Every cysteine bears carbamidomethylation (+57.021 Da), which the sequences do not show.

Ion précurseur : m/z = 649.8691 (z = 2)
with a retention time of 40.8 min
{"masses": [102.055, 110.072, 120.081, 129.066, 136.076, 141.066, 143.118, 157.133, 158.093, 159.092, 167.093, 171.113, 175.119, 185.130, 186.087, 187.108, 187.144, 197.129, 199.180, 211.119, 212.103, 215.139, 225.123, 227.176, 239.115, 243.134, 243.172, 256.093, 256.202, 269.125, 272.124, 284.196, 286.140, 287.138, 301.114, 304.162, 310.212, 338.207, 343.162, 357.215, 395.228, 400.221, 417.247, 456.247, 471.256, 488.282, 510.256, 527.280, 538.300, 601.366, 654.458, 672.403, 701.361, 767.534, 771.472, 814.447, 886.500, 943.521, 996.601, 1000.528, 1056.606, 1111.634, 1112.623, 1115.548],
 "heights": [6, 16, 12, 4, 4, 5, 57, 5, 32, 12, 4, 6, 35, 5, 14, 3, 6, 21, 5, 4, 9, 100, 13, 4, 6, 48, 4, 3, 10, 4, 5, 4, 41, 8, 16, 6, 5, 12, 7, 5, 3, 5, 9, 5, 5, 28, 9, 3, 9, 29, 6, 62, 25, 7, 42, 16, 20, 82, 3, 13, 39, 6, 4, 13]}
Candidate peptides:
1. ELLGDVAIALER [secure]
Calculated monoisotopic mass: 1297.7242 Da
Precursor error: -0.4 ppm
Bonds covered: 10 of 11
Protein: Phosphoenolpyruvate carboxylase (ppc, A0A177N2X0)
Residues: 323-334
Residues the ladder does not order: E1-L2
Peak annotations: a1 102.055, int LG-CO 143.118, int AI-CO 157.133, y1-NH3 158.093, int LG 171.113, y1 175.119, int AI 185.130, int LL-CO 199.180, a2 215.139, b2-H2O 225.123, int LL 227.176, b2 243.134, int GDV 272.124, int LLG 284.196, int LGD 286.140, y2-NH3 287.138, y2 304.162, b3-H2O 338.207, int GDVA 343.162, b4-H2O 395.228, y3-NH3 400.221, y3 417.247, y4-NH3 471.256, y4 488.282, b5-H2O 510.256, y5 601.366, y6 672.403, y7 771.472, y8 886.500, y9 943.521, y10 1056.606

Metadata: Sample species: Methylomonas sp. The study asks why a single-point mutation (L219M) in alanyl-tRNA synthetase raises lactate tolerance in the methanotroph Methylomonas sp. DH-1. Whole-cell proteomes of strains carrying wild-type AlaRS or AlaRS L219M were compared under normal growth and lactate stress. Recorded for this sample: strain: DH-1; material: cells; medium: nitrate mineral salts medium with 20% methane. Enzyme used for proteolysis: trypsin. Tandem mass spectra were obtained on Q Exactive Plus by means of HCD fragmentation.